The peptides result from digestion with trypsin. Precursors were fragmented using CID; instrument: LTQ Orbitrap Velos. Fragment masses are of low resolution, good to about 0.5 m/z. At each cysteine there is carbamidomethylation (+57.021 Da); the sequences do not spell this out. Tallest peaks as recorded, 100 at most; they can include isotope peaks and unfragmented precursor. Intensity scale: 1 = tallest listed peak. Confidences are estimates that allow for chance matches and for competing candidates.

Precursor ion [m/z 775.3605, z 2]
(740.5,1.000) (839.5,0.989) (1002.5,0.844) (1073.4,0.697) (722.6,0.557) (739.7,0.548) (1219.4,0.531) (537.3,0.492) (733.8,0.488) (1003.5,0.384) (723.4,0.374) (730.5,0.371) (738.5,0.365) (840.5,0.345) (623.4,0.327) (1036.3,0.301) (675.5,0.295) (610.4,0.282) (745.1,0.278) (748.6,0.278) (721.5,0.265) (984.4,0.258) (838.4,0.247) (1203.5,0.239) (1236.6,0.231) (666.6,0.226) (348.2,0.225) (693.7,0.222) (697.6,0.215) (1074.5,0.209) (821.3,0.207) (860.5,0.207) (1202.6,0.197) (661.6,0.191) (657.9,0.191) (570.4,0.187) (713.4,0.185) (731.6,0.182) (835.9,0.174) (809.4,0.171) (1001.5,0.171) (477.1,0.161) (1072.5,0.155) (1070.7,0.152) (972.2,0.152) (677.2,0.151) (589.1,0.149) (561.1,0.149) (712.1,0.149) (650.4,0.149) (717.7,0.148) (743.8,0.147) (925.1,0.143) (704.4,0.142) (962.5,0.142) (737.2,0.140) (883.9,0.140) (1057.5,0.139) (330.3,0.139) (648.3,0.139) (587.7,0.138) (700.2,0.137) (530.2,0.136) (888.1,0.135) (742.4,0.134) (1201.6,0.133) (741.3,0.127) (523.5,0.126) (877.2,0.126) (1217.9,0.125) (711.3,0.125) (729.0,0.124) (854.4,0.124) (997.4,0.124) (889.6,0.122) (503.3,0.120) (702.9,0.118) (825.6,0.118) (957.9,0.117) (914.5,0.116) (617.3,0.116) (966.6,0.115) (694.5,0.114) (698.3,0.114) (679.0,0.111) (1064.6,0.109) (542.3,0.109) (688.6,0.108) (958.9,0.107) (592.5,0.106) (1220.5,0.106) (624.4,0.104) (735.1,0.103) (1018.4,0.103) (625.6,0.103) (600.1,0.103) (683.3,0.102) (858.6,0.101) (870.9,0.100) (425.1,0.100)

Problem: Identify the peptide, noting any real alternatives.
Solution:
  EAFEAYTDHATYK[Label:2H(4)] | high, 99%

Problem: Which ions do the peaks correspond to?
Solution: b3-H2O 330.3, b3 348.2, b5-H2O 530.2, y9++ 537.3, y5 623.4, y5 M+1 624.4, y11++ 675.5, b6 711.3, y6 738.5, y7 839.5, y7 M+1 840.5, y8 1002.5, y8 M+1 1003.5, y9 1073.4, y9 M+1 1074.5, y10 1202.6, b11 1236.6

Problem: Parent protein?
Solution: Plexin-B2 (PLXNB2, O15031), residues 195 to 207.